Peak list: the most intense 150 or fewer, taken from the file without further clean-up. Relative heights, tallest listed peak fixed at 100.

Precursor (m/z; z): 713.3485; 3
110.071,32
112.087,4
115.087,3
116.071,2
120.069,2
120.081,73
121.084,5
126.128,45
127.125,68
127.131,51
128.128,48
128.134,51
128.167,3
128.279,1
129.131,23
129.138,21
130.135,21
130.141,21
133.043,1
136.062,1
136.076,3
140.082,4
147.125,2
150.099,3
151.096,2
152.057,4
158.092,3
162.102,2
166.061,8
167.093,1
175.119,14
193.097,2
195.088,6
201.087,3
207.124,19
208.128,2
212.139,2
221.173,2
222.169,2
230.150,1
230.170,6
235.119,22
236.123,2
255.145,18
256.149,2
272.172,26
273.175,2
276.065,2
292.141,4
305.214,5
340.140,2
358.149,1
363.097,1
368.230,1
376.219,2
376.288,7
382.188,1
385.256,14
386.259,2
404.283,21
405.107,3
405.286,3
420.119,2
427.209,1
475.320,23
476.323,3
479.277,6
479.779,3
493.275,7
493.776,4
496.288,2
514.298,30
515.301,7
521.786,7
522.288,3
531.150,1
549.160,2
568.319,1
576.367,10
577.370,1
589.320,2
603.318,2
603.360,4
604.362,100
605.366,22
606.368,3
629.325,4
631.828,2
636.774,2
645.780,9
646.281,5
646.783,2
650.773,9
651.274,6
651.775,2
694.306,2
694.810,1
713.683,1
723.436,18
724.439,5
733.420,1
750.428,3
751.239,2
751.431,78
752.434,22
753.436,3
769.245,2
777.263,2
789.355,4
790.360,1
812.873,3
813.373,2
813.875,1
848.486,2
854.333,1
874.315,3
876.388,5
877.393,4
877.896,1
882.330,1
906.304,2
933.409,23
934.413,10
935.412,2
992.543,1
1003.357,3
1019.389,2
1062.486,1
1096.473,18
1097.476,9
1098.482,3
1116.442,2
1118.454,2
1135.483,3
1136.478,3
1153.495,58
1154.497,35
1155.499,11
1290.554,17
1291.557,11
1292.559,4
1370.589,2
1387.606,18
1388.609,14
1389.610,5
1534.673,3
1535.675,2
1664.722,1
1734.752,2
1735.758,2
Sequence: [+304.2071]-VAEFPHGYGSC[+57.0215]DEIPR
ID confidence: near certain
Could also be: none close
PTMs: a TMTpro tag on the N-terminus and carbamidomethylation on C11
Calculated monoisotopic mass: 2137.0223 Da
Mass error: +0.6 ppm
Explained intensity: 91%
Bond coverage: 15 of 15
Observed mass: 2137.024 Da
Explained peaks: y1 = 175.119, y2 = 272.172, y3 = 385.256, y4 = 514.298, y5 = 629.325, y6 = 789.355, y7 = 876.388, y8 = 933.409, y9 = 1096.473, y10 = 1153.495, y11 = 1290.554, y11^2+ = 645.780, y12 = 1387.606, y12^2+ = 694.306, y13 = 1534.673, y15 = 1734.752, b1 = 404.283, b2 = 475.320, b3 = 604.362, b4 = 751.431, b5 = 848.486, b6^2+ = 493.275, b7^2+ = 521.786, b8^2+ = 603.318, b9^2+ = 631.828, b12^2+ = 812.873, y1-NH3 = 158.092, y2-NH3 = 255.145, y3-NH3 = 368.230, y4-H2O = 496.288, y10-H2O = 1135.483, y11-H2O^2+ = 636.774, y12-NH3 = 1370.589, b4-H2O = 733.420, a1 = 376.288, a3 = 576.367, a4 = 723.436, int(HG-CO) = 167.093, int(HG) = 195.088, int(AE) = 201.087, int(PH-CO) = 207.124, int(PH) = 235.119, int(C[+57.0215]D) = 276.065, int(PHG) = 292.141, int(HGY) = 358.149, int(SC[+57.0215]D) = 363.097, int(FPH) = 382.188, int(C[+57.0215]DE) = 405.107, int(GSC[+57.0215]D) = 420.119, H immonium = 110.071, R-NH3 immonium = 112.087, F immonium = 120.081, C(cam) immonium = 133.043, Y immonium = 136.076, whole tag = 305.214, tag reporter = 126.128, tag reporter = 127.125, tag reporter = 127.131, tag reporter = 128.128, tag reporter = 128.134, tag reporter = 129.131, tag reporter = 129.138, tag reporter = 130.135, tag reporter = 130.141, F immonium iso1 = 121.084, int(PH-CO) iso1 = 208.128, int(PH) iso1 = 236.123, y2-NH3 iso1 = 256.149, y2 iso1 = 273.175, y3 iso1 = 386.259, b1 iso1 = 405.286, b2 iso1 = 476.323, b6^2+ iso1 = 493.776, y4 iso1 = 515.301, b7^2+ iso1 = 522.288, a3 iso1 = 577.370, b3 iso1 = 605.366, b3 iso2 = 606.368, y11^2+ iso1 = 646.281, y11^2+ iso2 = 646.783, y12^2+ iso1 = 694.810, a4 iso1 = 724.439, b4 iso1 = 752.434, b4 iso2 = 753.436, y6 iso1 = 790.360, b12^2+ iso1 = 813.373, b12^2+ iso2 = 813.875, y7 iso1 = 877.393, y8 iso1 = 934.413, y8 iso2 = 935.412, y9 iso1 = 1097.476, y9 iso2 = 1098.482, y10-H2O iso1 = 1136.478, y10 iso1 = 1154.497, y10 iso2 = 1155.499, y11 iso1 = 1291.557, y11 iso2 = 1292.559, y12 iso1 = 1388.609, y12 iso2 = 1389.610, y13 iso1 = 1535.675, y15 iso1 = 1735.758

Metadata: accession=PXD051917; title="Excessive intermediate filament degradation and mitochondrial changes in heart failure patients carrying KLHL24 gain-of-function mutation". The sample was sourced from Homo sapiens. Digested with trypsin. MS instrument: Orbitrap Exploris 480 | fragmentation: HCD.